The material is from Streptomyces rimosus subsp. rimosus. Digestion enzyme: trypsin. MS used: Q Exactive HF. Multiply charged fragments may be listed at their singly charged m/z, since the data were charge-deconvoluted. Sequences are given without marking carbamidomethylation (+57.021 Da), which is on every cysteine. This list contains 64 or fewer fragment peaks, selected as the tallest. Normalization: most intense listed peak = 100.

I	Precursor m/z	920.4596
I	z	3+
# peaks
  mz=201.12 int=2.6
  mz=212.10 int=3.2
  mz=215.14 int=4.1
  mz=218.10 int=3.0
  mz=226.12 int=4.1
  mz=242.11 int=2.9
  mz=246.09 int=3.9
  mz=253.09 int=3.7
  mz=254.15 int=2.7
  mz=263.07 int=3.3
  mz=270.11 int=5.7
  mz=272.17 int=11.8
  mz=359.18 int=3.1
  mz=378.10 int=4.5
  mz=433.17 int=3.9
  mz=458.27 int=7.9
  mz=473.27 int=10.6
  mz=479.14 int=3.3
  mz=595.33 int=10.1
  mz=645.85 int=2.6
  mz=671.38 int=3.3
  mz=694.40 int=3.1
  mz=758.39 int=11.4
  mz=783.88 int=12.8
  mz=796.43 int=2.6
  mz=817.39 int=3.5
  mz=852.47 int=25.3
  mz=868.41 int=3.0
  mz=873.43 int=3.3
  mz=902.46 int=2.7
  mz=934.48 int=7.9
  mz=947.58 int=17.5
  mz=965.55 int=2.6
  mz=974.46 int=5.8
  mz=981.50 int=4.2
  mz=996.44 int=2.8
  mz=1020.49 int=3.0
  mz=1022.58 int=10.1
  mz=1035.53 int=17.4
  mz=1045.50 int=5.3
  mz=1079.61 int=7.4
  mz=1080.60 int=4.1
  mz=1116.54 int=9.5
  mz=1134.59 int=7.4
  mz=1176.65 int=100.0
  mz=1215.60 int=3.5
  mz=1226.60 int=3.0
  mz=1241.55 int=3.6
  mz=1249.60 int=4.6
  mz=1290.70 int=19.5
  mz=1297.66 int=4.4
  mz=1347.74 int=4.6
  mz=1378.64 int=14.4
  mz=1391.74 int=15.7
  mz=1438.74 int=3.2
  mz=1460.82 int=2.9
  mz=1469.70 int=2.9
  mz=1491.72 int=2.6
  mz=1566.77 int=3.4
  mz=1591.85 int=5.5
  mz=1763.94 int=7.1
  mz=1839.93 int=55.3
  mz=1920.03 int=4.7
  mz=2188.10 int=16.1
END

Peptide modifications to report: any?
Yes, specifically oxidation on M3.

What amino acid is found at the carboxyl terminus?
Arginine, symbol R.

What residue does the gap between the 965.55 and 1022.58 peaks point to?
Subtraction gives 57.03, which matches the residue mass of glycine (G) (57.02).

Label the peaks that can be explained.
internal VT: 201.12
internal NP: 212.10
b2: 215.14
internal M[Oxidation]D: 263.07
y2: 272.17
internal M[Oxidation]DD: 378.10
y4: 458.27
internal TM[Oxidation]DD: 479.14
y5: 595.33
y13 2+: 645.85
y6: 694.40
y16 2+: 796.43
y8: 852.47
y9: 965.55
b9: 996.44
y10: 1022.58
y12: 1176.65
y13: 1290.70
y14: 1391.74
b14: 1469.70
y16: 1591.85
y18: 1763.94
y20: 1920.03

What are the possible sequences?
* LTM[Oxidation]DDFTGVTASLTNPGGIGTVHSVPR, 99%

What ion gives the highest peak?
What appears at m/z 1176.65 is y12, namely the last 12 residues (PGGIGTVHSVPR), charge 1+.

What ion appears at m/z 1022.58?
The annotation at m/z 1022.58 is y10, which stands for the last 10 residues (GIGTVHSVPR), charge 1+.

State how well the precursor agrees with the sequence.
Theoretical m/z 920.4605; mass error -1.0 ppm.